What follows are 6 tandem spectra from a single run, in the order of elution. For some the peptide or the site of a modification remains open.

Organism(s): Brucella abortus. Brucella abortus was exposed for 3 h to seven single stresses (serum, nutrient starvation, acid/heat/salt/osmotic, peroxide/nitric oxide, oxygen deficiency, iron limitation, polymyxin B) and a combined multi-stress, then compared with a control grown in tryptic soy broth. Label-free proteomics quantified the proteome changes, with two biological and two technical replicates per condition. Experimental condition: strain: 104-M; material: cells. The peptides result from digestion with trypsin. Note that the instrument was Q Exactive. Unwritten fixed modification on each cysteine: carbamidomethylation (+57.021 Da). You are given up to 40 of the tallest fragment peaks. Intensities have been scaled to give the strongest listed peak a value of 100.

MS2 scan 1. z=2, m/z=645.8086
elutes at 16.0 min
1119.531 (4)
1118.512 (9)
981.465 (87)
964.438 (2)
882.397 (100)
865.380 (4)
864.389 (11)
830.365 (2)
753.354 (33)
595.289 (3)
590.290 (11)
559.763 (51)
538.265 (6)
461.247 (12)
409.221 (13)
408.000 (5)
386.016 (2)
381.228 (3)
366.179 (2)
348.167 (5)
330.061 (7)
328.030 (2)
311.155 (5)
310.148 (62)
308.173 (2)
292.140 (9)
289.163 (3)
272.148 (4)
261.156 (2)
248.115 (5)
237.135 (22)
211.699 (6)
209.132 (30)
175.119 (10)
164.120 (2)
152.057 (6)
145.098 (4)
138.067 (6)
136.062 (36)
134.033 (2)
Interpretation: unidentified
Neutral mass: 1289.603 Da

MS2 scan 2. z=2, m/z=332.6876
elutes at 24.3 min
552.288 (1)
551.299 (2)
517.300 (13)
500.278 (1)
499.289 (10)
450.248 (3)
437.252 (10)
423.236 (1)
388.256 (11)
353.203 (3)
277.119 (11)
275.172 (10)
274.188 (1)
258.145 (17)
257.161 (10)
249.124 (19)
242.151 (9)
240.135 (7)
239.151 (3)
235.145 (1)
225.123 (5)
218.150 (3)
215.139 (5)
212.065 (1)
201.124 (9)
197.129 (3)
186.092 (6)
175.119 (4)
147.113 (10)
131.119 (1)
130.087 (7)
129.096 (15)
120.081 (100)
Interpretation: not identified
Neutral mass: 663.361 Da

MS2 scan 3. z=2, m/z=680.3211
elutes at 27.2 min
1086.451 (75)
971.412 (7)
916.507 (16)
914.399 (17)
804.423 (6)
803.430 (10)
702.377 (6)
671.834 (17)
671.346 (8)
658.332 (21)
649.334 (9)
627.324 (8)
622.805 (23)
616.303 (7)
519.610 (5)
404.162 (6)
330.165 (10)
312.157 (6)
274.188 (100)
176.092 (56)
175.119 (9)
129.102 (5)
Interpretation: not identified
Neutral mass: 1358.628 Da

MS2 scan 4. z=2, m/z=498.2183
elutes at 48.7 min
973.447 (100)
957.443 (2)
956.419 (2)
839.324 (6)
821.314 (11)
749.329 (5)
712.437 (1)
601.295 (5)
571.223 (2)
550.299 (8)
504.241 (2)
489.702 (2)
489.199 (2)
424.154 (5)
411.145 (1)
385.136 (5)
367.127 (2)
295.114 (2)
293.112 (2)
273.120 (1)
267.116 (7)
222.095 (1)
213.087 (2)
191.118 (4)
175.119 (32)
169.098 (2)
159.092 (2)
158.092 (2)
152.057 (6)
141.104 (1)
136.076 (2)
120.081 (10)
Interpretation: no peptide assigned
Neutral mass: 994.422 Da

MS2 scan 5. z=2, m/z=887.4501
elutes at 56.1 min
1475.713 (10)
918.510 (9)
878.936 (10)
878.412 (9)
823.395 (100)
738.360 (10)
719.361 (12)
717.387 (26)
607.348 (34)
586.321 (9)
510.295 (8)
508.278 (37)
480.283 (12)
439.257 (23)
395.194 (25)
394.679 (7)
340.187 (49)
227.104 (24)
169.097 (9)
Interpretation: no reliable match
Neutral mass: 1772.886 Da

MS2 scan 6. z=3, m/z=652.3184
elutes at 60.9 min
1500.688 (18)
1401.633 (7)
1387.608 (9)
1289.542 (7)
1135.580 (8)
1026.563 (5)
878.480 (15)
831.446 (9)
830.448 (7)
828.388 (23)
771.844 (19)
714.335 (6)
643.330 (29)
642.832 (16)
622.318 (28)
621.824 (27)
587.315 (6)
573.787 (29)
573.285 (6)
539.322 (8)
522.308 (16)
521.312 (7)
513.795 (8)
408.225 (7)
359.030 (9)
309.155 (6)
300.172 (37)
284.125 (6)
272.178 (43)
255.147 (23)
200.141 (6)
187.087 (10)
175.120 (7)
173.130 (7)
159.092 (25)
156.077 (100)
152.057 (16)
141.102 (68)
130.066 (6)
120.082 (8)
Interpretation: IWLDDDFGDERAPGLVH, probability 90%
Chemical formula: C88H127N23O28; Monoisotopic mass: 1953.9221 Da; Bonds covered: 7 of 16; Taxon: Brucella abortus; Neutral mass: 1953.933 Da; Order taken from the database: I1-W2, D5-D9, E10-A12, P13-L15
Labelled peaks: 156.077: y1 | 255.147: y2 | 522.308: y5 | 878.480: y8 | 714.335: y13++ | 771.844: y14++ | 828.388: y15++ | 300.172: b2 | 272.178: a2 | 120.082: imm F | 159.092: imm W